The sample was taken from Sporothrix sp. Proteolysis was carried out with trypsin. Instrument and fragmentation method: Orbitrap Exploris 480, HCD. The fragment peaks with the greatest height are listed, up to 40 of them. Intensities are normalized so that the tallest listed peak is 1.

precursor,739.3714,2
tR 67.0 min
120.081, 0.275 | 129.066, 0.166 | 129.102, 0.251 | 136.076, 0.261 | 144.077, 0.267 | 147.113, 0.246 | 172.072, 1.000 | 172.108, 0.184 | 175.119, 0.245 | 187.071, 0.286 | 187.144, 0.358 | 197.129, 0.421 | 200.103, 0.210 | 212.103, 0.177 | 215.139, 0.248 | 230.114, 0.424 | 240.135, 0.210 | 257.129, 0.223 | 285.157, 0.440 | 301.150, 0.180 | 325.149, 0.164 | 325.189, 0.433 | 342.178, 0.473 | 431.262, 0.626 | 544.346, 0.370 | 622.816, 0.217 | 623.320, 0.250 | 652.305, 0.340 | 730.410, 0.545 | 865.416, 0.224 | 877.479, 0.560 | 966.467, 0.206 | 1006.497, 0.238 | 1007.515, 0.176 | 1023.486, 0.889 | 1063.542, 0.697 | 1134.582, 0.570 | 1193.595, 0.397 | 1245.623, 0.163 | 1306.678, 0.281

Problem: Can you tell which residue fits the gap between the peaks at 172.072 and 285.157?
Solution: A gap of 113.085 fits leucine or isoleucine (L/I), residue mass 113.084.

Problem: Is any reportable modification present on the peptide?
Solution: Yes. Present: carbamylation on the N-terminus.

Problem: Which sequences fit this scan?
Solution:
1) (carb)-QLGLGTNVYNAER (good, 90%)

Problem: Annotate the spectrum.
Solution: b1 at 172.072; y9 at 1023.486; b3 at 342.178; b2 at 285.157; y11 at 1193.595; y5 at 652.305; y12 at 1306.678; a1 at 144.077; immonium Y at 136.076; y1 at 175.119; y7 at 865.416; y8 at 966.467; b3-NH3 at 325.149

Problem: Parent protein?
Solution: Plasma membrane ATPase (PMA1_3, A0ABP0D0V9, Sporothrix eucalyptigena), residues 577 to 589; it is shared, with other genes numbering 2.

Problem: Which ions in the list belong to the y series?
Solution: y1, y5, y7, y8, y9, y11 and y12.

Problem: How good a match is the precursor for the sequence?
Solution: -2.6 ppm, based on a calculated m/z of 739.3733.